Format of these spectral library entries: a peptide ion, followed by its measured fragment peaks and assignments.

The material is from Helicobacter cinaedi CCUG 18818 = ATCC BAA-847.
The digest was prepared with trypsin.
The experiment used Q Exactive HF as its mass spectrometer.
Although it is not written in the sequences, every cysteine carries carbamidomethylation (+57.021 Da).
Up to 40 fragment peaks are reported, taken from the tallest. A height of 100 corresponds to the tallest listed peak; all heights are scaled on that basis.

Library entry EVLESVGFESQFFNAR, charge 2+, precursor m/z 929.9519
m_z:102.055; I:4; annotation:a1+
m_z:120.081; I:9; annotation:imm F
m_z:175.106; I:4
m_z:175.121; I:9; annotation:y1+
m_z:183.113; I:7
m_z:199.071; I:5
m_z:201.123; I:33; annotation:a2+
m_z:211.107; I:8; annotation:b2-H2O+
m_z:213.159; I:4; annotation:int(VL)
m_z:215.139; I:6; annotation:int(LE-CO)
m_z:229.118; I:41; annotation:b2+
m_z:243.134; I:24; annotation:int(LE)
m_z:246.157; I:11; annotation:y2+
m_z:298.139; I:13; annotation:int(ESV-H2O)
m_z:312.155; I:16; annotation:int(LES-H2O)
m_z:316.151; I:4; annotation:int(ESV)
m_z:324.192; I:16; annotation:b3-H2O+
m_z:330.166; I:10; annotation:int(LES)
m_z:342.202; I:13; annotation:b3+
m_z:360.197; I:10; annotation:y3+
m_z:397.209; I:9
m_z:411.224; I:8
m_z:427.182; I:4
m_z:453.233; I:3; annotation:b4-H2O+
m_z:471.244; I:5; annotation:b4+
m_z:507.268; I:12; annotation:y4+
m_z:522.253; I:4
m_z:540.266; I:9; annotation:b5-H2O+
m_z:654.335; I:14; annotation:y5+
m_z:782.392; I:8; annotation:y6+
m_z:869.424; I:34; annotation:y7+
m_z:981.454; I:3
m_z:998.468; I:27; annotation:y8+
m_z:1145.537; I:22; annotation:y9+
m_z:1184.544; I:4; annotation:y10-H2O+
m_z:1185.539; I:6; annotation:y10-NH3+
m_z:1202.558; I:100; annotation:y10+
m_z:1301.627; I:20; annotation:y11+
m_z:1388.659; I:28; annotation:y12+
m_z:1517.700; I:11; annotation:y13+
How sure: firm, 99%